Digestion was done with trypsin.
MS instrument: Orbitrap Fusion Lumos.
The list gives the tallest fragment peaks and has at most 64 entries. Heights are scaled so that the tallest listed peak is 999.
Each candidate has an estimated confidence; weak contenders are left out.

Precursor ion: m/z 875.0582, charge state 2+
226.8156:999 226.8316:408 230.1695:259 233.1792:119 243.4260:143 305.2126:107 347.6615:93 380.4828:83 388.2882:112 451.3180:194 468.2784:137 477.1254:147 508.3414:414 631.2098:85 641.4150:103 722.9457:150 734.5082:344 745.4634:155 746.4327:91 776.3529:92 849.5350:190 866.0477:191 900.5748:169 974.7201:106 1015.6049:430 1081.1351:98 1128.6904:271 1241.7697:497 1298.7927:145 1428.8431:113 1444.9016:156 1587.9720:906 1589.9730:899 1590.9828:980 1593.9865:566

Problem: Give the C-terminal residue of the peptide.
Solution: Lysine [K].

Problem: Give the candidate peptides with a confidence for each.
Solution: (+304.21)-YK(+304.21)DLIGK(+304.21) - 0.85; alternatively (+304.21)-YK(+304.21)DILGK(+304.21) - 0.10
The I/L forms fit the peaks equally well.

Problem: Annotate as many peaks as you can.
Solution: y1 451.3180, y2 508.3414, y4 734.5082, y5 849.5350, y6 2+ 641.4150, b1 468.2784, b2 900.5748, b3 1015.6049, b4 1128.6904, b5 1241.7697, b6 1298.7927, precursor-H2O 2+ 866.0477, tag ion 305.2126

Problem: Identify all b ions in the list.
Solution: b1, b2, b3, b4, b5 and b6.

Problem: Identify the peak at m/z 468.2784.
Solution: m/z 468.2784 is b1: the first residue (Y), charge 1+.

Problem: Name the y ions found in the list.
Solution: y1, y2, y4, y5 and y6.

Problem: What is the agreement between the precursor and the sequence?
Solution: Calc. m/z 875.0582, error 0.0 ppm.